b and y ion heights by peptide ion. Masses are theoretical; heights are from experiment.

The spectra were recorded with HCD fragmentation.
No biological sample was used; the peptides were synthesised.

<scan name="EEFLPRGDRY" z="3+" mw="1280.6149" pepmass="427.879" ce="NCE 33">
<mz>182.081 259.092 333.670 338.182 382.196 438.738 510.231 512.272 576.793</mz>
<intensity>0.02 0.02 0.03 0.08 1.00 0.38 0.06 0.59 0.09</intensity>
<label>"y_1" "b_2" "y_5 2+" "y_2" "y_6 2+" "y_7 2+" "y_4" "y_8 2+" "y_9 2+"</label>
</scan>

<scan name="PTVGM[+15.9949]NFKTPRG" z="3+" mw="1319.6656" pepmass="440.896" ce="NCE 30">
<mz>199.108 329.193 353.206 355.198 410.227 430.241 483.745 502.233 512.256 558.336 561.790 612.314 616.276 705.404 819.447 966.483 1023.504</mz>
<intensity>0.28 0.29 0.02 0.06 0.09 0.53 0.10 0.03 0.75 0.36 0.79 1.00 0.05 0.16 0.19 0.02 0.15</intensity>
<label>"b_2" "y_3" "y_6 2+" "b_4" "y_7 2+" "y_4" "y_8 2+" "b_5" "y_9 2+" "y_5" "y_10 2+" "y_11 2+" "b_6" "y_6" "y_7" "y_8" "y_9"</label>
</scan>

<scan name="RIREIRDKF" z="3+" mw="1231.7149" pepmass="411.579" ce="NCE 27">
<mz>166.086 213.650 270.192 278.172 294.181 339.700 409.208 412.764 426.294 470.278 534.325 538.814 678.393 807.436</mz>
<intensity>0.15 0.11 0.04 0.19 0.63 0.15 0.07 0.19 0.11 1.00 0.04 0.07 0.11 0.07</intensity>
<label>"y_1" "b_3 2+" "b_2" "b_4 2+" "y_2" "y_5 2+" "y_3" "b_6 2+" "b_3" "b_7 2+" "b_8 2+" "y_8 2+" "y_5" "y_6"</label>
</scan>

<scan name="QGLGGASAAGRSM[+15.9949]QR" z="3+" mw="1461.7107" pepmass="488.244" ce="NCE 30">
<mz>175.119 186.087 299.171 303.178 375.687 411.206 446.725 490.241 525.759 537.245 554.270 582.781 639.323 667.833</mz>
<intensity>0.04 0.09 0.07 0.02 0.03 0.09 0.12 0.37 0.17 0.02 0.41 1.00 0.22 0.18</intensity>
<label>"y_1" "b_2" "b_3" "y_2" "y_6 2+" "y_7 2+" "y_8 2+" "y_9 2+" "y_10 2+" "y_4" "y_11 2+" "y_12 2+" "y_13 2+" "y_14 2+"</label>
</scan>

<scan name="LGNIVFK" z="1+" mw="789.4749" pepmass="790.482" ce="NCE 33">
<mz>147.113 285.156 294.181 393.250 398.240 497.308 506.334 620.377 644.377 677.398</mz>
<intensity>0.18 1.00 0.39 0.45 0.55 0.19 0.08 0.03 0.07 0.05</intensity>
<label>"y_1" "b_3" "y_2" "y_3" "b_4" "b_5" "y_4" "y_5" "b_6" "y_6"</label>
</scan>

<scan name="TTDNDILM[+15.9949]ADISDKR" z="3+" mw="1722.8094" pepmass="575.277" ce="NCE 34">
<mz>152.111 175.119 203.103 253.140 303.214 309.682 318.130 367.196 402.714 418.241 432.173 476.232 505.273 532.774 547.199 589.316 618.357 646.829 660.284 703.851 733.384 761.364 773.368 804.421 811.888 951.456 1064.541 1177.625</mz>
<intensity>0.01 0.10 0.31 0.02 1.00 0.06 0.03 0.03 0.06 0.06 0.02 0.18 0.34 0.24 0.10 0.09 0.43 0.07 0.06 0.09 0.39 0.15 0.04 0.68 0.04 0.36 0.27 0.03</intensity>
<label>"y_2 2+" "y_1" "b_2" "y_4 2+" "y_2" "y_5 2+" "b_3" "y_6 2+" "y_7 2+" "y_3" "b_4" "y_8 2+" "y_4" "y_9 2+" "b_5" "y_10 2+" "y_5" "y_11 2+" "b_6" "y_12 2+" "y_6" "y_13 2+" "b_7" "y_7" "y_14 2+" "y_8" "y_9" "y_10"</label>
</scan>